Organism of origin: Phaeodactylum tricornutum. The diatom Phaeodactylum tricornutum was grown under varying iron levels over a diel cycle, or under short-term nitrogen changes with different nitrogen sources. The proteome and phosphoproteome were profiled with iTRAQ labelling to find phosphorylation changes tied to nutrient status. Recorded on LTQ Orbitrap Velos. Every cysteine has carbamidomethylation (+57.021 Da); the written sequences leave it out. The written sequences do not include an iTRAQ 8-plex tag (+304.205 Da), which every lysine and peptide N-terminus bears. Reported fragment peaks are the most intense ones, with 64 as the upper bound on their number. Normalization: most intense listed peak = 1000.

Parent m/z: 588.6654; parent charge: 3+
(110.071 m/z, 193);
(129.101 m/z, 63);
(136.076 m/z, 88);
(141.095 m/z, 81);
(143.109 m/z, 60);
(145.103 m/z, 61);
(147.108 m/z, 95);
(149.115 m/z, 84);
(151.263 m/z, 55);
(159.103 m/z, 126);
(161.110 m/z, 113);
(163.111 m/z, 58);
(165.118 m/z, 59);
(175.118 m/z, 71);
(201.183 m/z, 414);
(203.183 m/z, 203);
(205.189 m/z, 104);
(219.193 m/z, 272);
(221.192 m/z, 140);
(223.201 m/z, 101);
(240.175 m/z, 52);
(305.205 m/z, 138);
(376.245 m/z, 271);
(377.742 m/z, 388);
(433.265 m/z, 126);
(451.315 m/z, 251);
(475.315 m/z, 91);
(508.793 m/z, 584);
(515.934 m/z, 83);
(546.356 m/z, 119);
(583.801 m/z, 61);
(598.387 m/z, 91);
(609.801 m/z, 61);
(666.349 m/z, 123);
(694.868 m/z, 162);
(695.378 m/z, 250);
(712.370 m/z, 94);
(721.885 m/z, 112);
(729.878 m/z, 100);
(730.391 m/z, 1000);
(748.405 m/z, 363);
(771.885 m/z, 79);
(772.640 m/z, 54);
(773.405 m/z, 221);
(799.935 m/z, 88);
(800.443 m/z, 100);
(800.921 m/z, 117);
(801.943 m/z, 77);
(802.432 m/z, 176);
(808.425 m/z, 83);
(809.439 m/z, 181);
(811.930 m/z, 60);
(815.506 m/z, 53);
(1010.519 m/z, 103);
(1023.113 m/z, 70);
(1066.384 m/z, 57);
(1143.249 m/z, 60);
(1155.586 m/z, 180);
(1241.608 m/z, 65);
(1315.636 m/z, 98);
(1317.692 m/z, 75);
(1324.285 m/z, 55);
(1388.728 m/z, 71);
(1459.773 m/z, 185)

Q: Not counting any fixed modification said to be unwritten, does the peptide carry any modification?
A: Negative.

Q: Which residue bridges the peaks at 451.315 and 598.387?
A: Subtraction gives 147.072, which matches the residue mass of phenylalanine (F) (147.068).

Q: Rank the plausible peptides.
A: {"AGLSDFDRFK": "99%"}

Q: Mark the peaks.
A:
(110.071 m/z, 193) none;
(129.101 m/z, 63) none;
(136.076 m/z, 88) none;
(141.095 m/z, 81) none;
(143.109 m/z, 60) none;
(145.103 m/z, 61) none;
(147.108 m/z, 95) none;
(149.115 m/z, 84) none;
(151.263 m/z, 55) none;
(159.103 m/z, 126) none;
(161.110 m/z, 113) none;
(163.111 m/z, 58) none;
(165.118 m/z, 59) none;
(175.118 m/z, 71) none;
(201.183 m/z, 414) none;
(203.183 m/z, 203) none;
(205.189 m/z, 104) none;
(219.193 m/z, 272) none;
(221.192 m/z, 140) none;
(223.201 m/z, 101) none;
(240.175 m/z, 52) none;
(305.205 m/z, 138) whole tag;
(376.245 m/z, 271) b1;
(377.742 m/z, 388) y3++;
(433.265 m/z, 126) b2;
(451.315 m/z, 251) y1;
(475.315 m/z, 91) none;
(508.793 m/z, 584) y5++;
(515.934 m/z, 83) none;
(546.356 m/z, 119) b3;
(583.801 m/z, 61) b8++;
(598.387 m/z, 91) y2;
(609.801 m/z, 61) none;
(666.349 m/z, 123) y8++;
(694.868 m/z, 162) y9++;
(695.378 m/z, 250) y9++ isotope;
(712.370 m/z, 94) none;
(721.885 m/z, 112) none;
(729.878 m/z, 100) none;
(730.391 m/z, 1000) b5-H2O;
(748.405 m/z, 363) b5;
(771.885 m/z, 79) none;
(772.640 m/z, 54) none;
(773.405 m/z, 221) none;
(799.935 m/z, 88) none;
(800.443 m/z, 100) none;
(800.921 m/z, 117) none;
(801.943 m/z, 77) none;
(802.432 m/z, 176) none;
(808.425 m/z, 83) none;
(809.439 m/z, 181) none;
(811.930 m/z, 60) none;
(815.506 m/z, 53) none;
(1010.519 m/z, 103) none;
(1023.113 m/z, 70) none;
(1066.384 m/z, 57) none;
(1143.249 m/z, 60) none;
(1155.586 m/z, 180) none;
(1241.608 m/z, 65) none;
(1315.636 m/z, 98) none;
(1317.692 m/z, 75) none;
(1324.285 m/z, 55) none;
(1388.728 m/z, 71) y9;
(1459.773 m/z, 185) none

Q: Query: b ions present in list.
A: b1, b2, b3, b5 and b8.

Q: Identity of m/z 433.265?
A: m/z 433.265 represents b2, namely the first 2 residues (AG), charge 1+.

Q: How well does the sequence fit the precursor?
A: The theoretical value, m/z 588.6682, yields a relative error of -4.7 ppm.